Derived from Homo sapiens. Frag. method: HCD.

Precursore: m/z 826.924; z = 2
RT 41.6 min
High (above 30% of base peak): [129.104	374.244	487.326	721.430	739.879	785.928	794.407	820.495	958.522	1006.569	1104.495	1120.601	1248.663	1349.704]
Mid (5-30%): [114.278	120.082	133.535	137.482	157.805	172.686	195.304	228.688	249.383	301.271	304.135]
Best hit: GVM[+15.9949]TGANGEVSFINIK
Confidence: firm
Competing matches: none close
Calculated mass: 1651.8240 Da
Intensity explained: 65%
Bond coverage: 8 of 15
Taxon: Homo sapiens
Neutral mass: 1651.833 Da
Fragment annotation: {"y3 +NIK": 374.24, "y4 +I": 487.33, "y6 +SF": 721.43, "y7 +V": 820.50, "y9 +GE": 1006.57, "y10 +N": 1120.60, "y12 +GA": 1248.66, "y13 +T": 1349.70, "b3 +GVM[+15.9949]": 304.14, "y14-H2O++": 739.88, "a2": 129.10, "immonium F": 120.08}